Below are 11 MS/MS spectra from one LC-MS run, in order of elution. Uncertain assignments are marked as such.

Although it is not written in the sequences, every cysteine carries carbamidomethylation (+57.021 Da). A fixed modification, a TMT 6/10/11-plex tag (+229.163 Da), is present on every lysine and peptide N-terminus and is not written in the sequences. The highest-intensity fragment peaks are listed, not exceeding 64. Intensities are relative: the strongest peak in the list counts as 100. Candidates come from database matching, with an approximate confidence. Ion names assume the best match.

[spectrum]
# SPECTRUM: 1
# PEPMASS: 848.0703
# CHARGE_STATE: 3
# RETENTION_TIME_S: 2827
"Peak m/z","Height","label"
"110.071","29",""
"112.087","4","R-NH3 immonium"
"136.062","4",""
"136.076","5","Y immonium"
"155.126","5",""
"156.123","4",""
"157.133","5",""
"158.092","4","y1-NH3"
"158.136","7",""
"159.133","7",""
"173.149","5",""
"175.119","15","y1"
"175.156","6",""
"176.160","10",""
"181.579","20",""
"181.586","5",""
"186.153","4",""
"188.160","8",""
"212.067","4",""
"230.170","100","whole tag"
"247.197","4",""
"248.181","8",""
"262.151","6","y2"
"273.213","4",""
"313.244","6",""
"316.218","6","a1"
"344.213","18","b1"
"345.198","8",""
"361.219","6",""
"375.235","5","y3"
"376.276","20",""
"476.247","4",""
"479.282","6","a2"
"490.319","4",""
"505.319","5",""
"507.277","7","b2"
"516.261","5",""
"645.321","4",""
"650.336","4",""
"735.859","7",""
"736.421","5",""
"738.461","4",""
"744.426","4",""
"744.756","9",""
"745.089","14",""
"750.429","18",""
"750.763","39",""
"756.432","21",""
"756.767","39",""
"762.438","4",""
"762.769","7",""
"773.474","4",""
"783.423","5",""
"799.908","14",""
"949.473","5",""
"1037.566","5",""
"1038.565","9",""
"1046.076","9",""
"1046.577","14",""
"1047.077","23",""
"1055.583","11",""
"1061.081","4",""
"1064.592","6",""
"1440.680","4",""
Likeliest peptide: NYS(ph)ESKKS(ph)S(ph)QTISR, probability 0.10 / NYS(ph)ES(ph)KKS(ph)SQTISR, probability 0.10 / NYS(ph)ESKKSS(ph)QT(ph)ISR, probability 0.05 / NYS(ph)ES(ph)KKSS(ph)QTISR, probability 0.05
Positional isomers that this scan does not fully resolve.

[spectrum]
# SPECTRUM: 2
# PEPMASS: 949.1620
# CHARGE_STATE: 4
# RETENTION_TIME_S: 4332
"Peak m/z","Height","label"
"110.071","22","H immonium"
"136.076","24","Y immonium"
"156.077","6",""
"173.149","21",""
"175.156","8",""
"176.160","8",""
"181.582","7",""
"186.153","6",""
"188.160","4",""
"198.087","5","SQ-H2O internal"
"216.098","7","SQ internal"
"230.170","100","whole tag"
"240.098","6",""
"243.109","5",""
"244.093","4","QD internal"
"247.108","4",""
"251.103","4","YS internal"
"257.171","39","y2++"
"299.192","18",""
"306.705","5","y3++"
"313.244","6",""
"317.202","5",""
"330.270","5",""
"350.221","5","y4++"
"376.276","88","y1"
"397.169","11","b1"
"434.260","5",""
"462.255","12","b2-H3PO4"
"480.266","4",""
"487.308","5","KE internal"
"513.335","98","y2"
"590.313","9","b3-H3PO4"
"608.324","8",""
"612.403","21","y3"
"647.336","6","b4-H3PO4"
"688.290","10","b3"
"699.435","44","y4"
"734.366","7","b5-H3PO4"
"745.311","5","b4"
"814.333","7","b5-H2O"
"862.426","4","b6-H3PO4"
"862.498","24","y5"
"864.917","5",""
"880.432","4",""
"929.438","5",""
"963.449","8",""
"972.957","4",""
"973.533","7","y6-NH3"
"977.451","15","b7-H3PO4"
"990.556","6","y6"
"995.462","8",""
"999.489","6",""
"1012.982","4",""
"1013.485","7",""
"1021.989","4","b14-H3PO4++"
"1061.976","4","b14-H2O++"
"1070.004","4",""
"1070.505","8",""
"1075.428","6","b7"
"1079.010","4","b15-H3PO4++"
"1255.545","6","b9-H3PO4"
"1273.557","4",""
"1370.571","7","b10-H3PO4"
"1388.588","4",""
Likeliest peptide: S(ph)YQGSQDYDDKESVNSS(ph)S(ph)QQYSVHK, probability 0.25 / S(ph)YQGSQDYDDKESVNS(ph)S(ph)SQQYSVHK, probability 0.20 / S(ph)YQGSQDYDDKESVNS(ph)SS(ph)QQYSVHK, probability 0.15 / S(ph)YQGSQDYDDKES(ph)VNSS(ph)SQQYSVHK, probability 0.10
Positional isomers that this scan does not fully resolve.

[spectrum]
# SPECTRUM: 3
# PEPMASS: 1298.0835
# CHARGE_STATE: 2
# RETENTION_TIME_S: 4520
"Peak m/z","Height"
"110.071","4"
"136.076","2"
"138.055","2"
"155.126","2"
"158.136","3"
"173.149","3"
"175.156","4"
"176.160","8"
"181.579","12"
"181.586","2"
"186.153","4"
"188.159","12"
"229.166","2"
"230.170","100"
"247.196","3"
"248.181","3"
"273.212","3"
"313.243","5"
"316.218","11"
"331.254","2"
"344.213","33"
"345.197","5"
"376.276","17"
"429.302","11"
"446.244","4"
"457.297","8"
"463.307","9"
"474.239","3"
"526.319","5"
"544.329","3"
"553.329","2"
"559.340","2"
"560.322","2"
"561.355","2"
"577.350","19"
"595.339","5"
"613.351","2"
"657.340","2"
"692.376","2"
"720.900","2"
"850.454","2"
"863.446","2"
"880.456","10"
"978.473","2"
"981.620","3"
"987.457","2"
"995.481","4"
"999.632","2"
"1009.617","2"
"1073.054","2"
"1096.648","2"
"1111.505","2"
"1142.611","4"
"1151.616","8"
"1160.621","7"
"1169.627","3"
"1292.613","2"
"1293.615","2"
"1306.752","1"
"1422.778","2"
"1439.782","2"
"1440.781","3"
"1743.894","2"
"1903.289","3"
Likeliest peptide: unknown

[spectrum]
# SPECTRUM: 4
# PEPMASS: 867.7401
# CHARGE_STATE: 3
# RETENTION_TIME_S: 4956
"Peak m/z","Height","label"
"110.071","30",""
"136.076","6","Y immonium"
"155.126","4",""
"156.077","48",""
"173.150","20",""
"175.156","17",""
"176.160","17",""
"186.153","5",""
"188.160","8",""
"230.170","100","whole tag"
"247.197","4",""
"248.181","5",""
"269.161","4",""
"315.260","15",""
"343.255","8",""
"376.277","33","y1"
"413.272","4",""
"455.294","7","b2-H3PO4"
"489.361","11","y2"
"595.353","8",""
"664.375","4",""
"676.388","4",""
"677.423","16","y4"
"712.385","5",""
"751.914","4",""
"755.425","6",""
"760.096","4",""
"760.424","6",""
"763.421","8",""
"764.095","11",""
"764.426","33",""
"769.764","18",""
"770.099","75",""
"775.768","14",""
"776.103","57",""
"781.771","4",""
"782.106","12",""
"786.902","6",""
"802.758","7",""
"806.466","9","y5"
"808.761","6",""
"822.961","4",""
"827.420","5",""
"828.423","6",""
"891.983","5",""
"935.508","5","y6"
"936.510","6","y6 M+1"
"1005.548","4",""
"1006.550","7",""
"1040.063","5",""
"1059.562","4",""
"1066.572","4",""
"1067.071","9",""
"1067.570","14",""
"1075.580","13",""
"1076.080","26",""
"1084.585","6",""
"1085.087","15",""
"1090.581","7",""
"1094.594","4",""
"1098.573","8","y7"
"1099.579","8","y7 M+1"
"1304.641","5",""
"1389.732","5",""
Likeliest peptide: S(ph)RAS(ph)STS(ph)KYEEGMLK, probability 0.15 / S(ph)RASS(ph)TS(ph)KYEEGMLK, probability 0.10 / S(ph)RAS(ph)S(ph)TSKYEEGMLK, probability 0.10 / S(ph)RASST(ph)S(ph)KYEEGMLK, probability 0.10
Positional isomers that this scan does not fully resolve.

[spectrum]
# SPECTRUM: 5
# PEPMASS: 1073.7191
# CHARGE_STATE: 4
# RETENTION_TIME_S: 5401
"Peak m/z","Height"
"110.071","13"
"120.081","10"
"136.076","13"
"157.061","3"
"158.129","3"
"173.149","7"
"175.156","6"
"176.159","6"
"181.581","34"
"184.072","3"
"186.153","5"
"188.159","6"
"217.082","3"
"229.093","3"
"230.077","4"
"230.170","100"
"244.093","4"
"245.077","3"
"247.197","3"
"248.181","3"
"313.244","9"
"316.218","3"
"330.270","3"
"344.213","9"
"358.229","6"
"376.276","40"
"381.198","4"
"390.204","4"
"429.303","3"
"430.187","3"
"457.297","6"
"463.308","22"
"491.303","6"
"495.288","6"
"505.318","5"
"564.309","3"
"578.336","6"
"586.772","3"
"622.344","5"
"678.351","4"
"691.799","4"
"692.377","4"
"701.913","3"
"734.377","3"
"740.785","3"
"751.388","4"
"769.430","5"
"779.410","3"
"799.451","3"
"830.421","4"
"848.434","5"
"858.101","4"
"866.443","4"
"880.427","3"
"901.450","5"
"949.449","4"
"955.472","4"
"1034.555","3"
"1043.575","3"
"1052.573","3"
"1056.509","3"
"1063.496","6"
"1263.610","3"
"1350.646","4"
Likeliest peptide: unknown

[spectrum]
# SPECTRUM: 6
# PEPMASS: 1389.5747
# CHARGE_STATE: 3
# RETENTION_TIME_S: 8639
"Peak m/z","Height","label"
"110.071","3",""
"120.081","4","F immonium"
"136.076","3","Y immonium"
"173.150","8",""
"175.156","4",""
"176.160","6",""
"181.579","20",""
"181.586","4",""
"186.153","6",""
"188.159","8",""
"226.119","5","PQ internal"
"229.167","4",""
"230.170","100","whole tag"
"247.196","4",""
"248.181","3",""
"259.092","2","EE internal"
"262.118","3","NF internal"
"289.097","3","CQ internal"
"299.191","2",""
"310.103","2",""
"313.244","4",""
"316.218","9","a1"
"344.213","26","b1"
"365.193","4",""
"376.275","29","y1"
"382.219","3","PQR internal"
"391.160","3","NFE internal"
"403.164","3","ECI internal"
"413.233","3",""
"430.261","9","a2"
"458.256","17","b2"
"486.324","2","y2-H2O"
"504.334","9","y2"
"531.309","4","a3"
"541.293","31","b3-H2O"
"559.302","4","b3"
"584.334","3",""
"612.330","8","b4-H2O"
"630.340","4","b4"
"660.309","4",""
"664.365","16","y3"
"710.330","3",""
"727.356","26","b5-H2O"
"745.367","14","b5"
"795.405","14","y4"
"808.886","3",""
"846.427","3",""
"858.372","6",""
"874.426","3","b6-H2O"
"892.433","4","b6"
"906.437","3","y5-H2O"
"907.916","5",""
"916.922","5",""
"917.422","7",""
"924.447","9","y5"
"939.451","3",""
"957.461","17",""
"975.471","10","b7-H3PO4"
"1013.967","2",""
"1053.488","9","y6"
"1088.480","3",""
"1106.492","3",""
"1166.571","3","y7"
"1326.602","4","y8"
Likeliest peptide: NNTADFT(ph)PQRY(ph)DT(ph)DQTINFECIEEMCQK, probability 0.35 / NNTADFT(ph)PQRY(ph)DTDQT(ph)INFECIEEMCQK, probability 0.30 / NNTADFT(ph)PQRYDT(ph)DQT(ph)INFECIEEMCQK, probability 0.25
Positional isomers that this scan does not fully resolve.
Organism: Plasmodium falciparum

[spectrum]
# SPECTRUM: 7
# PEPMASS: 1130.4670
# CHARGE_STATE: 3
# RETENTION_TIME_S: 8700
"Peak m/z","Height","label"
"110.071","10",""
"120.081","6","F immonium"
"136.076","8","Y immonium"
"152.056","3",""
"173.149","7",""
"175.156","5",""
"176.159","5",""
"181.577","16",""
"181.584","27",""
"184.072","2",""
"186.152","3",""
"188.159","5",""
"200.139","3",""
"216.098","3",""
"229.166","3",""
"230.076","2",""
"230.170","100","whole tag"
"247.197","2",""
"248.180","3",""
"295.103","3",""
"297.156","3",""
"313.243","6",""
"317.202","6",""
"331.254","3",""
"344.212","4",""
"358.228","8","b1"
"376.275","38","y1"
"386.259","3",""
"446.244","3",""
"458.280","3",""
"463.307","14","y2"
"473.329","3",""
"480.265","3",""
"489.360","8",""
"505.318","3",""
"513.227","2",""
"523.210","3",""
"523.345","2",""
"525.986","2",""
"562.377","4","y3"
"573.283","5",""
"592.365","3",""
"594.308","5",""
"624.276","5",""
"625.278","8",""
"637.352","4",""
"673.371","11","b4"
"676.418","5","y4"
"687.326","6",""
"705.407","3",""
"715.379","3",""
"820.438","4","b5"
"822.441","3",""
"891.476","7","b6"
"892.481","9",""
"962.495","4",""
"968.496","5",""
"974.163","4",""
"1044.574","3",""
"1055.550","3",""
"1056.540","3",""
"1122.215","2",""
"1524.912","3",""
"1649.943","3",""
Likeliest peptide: QLSDFAY(ph)S(ph)NNNSTDDEES(ph)NINVSK, probability 0.15 / QLSDFAY(ph)S(ph)NNNS(ph)TDDEESNINVSK, probability 0.15 / QLSDFAY(ph)SNNNS(ph)TDDEES(ph)NINVSK, probability 0.10 / QLSDFAYS(ph)NNNS(ph)TDDEES(ph)NINVSK, probability 0.10
Positional isomers that this scan does not fully resolve.

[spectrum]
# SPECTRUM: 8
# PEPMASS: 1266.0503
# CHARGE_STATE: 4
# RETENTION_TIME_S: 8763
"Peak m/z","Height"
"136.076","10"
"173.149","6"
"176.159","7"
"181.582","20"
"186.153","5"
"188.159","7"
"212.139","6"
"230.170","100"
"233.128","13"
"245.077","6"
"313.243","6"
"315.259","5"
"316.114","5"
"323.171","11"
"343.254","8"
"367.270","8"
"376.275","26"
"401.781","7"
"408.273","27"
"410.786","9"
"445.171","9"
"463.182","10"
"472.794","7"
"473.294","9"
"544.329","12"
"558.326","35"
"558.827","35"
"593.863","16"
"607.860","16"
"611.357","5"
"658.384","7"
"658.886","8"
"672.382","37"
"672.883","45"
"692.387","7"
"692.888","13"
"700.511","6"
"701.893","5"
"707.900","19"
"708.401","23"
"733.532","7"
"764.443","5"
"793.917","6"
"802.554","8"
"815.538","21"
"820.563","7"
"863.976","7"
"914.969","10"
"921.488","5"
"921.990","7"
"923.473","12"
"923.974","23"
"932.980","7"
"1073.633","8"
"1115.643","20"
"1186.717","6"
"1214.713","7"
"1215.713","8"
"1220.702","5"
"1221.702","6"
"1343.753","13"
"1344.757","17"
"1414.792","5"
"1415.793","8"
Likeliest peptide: unassigned

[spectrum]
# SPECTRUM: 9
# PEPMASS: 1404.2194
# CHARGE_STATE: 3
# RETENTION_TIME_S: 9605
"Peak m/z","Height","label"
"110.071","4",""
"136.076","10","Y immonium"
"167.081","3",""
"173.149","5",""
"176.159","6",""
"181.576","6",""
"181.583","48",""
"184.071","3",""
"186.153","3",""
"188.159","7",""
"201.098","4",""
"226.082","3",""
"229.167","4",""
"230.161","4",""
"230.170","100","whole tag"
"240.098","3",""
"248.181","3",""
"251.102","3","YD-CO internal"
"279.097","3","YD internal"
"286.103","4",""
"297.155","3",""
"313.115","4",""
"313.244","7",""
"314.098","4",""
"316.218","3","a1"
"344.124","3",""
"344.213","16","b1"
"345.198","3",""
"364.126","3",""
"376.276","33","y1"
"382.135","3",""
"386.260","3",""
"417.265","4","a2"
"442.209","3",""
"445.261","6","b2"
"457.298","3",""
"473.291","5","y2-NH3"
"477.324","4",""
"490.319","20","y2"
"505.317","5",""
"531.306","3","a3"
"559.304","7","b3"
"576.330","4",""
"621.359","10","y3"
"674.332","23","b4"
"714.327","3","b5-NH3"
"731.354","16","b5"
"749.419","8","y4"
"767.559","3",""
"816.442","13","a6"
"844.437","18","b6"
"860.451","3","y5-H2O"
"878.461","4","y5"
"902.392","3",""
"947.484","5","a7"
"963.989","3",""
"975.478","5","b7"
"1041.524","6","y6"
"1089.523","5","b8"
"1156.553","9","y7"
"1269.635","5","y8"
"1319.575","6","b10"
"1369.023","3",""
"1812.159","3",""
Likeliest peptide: NTNDGLMNDDMNS(ph)QYDS(ph)ENS(ph)NLIDYEQMNK, probability 0.40 / NTNDGLMNDDMNS(ph)QY(ph)DSENS(ph)NLIDYEQMNK, probability 0.20 / NTNDGLMNDDMNSQY(ph)DS(ph)ENS(ph)NLIDYEQMNK, probability 0.20 / NTNDGLMNDDMNS(ph)QY(ph)DS(ph)ENSNLIDYEQMNK, probability 0.20
Positional isomers that this scan does not fully resolve.
Organism: Plasmodium falciparum

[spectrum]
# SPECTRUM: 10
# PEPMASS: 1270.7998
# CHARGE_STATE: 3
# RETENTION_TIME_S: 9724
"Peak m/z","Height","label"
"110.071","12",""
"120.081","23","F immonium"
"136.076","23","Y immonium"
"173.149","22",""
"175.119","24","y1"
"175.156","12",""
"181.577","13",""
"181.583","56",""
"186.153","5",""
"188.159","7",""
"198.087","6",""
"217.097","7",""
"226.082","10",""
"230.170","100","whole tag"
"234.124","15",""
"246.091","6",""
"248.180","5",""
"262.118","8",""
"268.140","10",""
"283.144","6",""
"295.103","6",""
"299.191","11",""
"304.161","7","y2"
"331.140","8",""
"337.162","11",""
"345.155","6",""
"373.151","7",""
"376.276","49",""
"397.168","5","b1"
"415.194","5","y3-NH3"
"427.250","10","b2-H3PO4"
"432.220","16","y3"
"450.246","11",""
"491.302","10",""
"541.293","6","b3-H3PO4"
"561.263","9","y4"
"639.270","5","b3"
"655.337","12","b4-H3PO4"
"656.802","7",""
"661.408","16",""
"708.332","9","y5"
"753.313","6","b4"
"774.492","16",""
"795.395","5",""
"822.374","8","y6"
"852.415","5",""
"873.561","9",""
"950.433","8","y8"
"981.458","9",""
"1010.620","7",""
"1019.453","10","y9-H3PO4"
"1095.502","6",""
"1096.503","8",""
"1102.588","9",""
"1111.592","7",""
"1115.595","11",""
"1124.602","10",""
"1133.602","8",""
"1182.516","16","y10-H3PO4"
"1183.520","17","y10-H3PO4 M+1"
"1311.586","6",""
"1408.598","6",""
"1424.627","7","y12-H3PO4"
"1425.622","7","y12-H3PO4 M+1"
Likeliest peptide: S(ph)QNNAS(ph)GENFS(ph)QMNFYNQYS(ph)GANFEQER, probability 0.40 / S(ph)QNNAS(ph)GENFSQMNFY(ph)NQYS(ph)GANFEQER, probability 0.30 / S(ph)QNNASGENFS(ph)QMNFY(ph)NQYS(ph)GANFEQER, probability 0.25
Positional isomers that this scan does not fully resolve.
Organism: Plasmodium falciparum

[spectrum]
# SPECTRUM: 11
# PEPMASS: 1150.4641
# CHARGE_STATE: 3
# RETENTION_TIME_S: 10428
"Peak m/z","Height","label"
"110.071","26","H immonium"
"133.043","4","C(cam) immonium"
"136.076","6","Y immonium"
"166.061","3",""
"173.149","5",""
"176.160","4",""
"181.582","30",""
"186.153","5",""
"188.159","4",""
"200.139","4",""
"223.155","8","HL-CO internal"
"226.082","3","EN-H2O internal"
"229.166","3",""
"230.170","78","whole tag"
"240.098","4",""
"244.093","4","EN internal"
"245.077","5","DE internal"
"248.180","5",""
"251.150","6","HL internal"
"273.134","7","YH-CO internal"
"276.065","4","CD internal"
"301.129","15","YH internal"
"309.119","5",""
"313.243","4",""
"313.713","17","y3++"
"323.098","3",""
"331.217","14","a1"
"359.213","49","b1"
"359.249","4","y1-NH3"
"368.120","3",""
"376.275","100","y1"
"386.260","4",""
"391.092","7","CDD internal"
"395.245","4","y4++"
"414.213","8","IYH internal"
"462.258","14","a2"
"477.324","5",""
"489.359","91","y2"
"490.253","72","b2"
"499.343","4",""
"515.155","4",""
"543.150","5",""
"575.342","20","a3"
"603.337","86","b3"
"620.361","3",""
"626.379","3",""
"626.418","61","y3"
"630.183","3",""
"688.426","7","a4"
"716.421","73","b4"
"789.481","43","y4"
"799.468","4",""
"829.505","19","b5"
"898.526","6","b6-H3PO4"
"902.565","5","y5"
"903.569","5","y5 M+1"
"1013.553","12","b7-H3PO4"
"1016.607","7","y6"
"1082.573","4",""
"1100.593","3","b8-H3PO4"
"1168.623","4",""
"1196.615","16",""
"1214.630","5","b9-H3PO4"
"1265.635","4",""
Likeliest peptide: EMLLLS(ph)DSNS(ph)S(ph)S(ph)TCDDENIYHLK, probability 0.25 / EMLLLS(ph)DSNS(ph)S(ph)ST(ph)CDDENIYHLK, probability 0.15 / EMLLLS(ph)DSNSS(ph)S(ph)T(ph)CDDENIYHLK, probability 0.15 / EMLLLS(ph)DSNS(ph)SS(ph)T(ph)CDDENIYHLK, probability 0.15
Positional isomers that this scan does not fully resolve.

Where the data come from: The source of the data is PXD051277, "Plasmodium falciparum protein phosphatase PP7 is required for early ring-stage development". Species sampled: Plasmodium falciparum 3D7. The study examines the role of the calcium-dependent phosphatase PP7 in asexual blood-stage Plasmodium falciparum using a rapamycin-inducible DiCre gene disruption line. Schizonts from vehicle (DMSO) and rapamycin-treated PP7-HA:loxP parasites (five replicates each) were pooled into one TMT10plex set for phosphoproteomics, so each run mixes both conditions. Sample conditions: strain: 3D7 DiCre PP7-HA:loxP; material: schizonts (saponin-lysed parasite pellet); medium: RPMI 1640 with Albumax II in human erythrocytes; extract: SMOAC phosphopeptide enrichment, basic reversed-phase fractionation; tmt channels: vehicle (DMSO) vs rapamycin-induced PP7 disruption, 5 each; fraction: fraction 4. Proteins were cut into peptides with trypsin. Acquired on Orbitrap Eclipse with HCD.